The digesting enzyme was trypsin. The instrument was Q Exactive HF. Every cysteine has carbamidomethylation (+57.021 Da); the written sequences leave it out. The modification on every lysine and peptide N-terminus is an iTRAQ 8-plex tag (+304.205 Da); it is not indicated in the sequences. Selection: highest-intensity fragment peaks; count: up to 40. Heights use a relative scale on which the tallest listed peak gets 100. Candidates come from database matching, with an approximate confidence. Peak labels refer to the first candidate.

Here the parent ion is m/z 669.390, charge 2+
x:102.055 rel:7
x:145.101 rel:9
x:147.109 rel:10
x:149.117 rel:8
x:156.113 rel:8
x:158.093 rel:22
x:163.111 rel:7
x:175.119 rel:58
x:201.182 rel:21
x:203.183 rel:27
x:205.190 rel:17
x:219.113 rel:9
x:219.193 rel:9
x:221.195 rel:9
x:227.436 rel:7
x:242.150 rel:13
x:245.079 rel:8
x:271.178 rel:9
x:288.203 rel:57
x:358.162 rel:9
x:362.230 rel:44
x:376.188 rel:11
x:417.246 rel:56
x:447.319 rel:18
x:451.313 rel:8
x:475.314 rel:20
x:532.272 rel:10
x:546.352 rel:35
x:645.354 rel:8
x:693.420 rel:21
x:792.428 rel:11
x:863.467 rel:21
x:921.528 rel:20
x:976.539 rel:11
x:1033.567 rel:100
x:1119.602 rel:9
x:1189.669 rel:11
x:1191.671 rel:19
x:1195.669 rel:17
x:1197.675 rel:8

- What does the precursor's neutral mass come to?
  Result 1336.765 Da; calc: (m/z − 1.00728) × 2.

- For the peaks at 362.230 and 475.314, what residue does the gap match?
  A residue mass of 113.084, that of leucine or isoleucine (L/I), matches the observed gap of 113.084.

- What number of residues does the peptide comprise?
  It contains 9 residues.

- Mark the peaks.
  175.119: y1+, 288.203: y2+, 417.246: y3+, 362.230: b1+, 546.352: b3+, 158.093: y1-NH3+, 863.467: y7+, 693.420: b4+, 475.314: b2+, 921.528: b6+, 447.319: a2+, 792.428: y6+, 976.539: y8+, 376.188: int. FLD, 532.272: y4+, 358.162: int. LDE, 271.178: y2-NH3+, 219.113: int. AF, 645.354: y5+, 102.055: immonium E

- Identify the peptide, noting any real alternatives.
  GLAFLDELR
Confidence: 99%
Next best: none in contention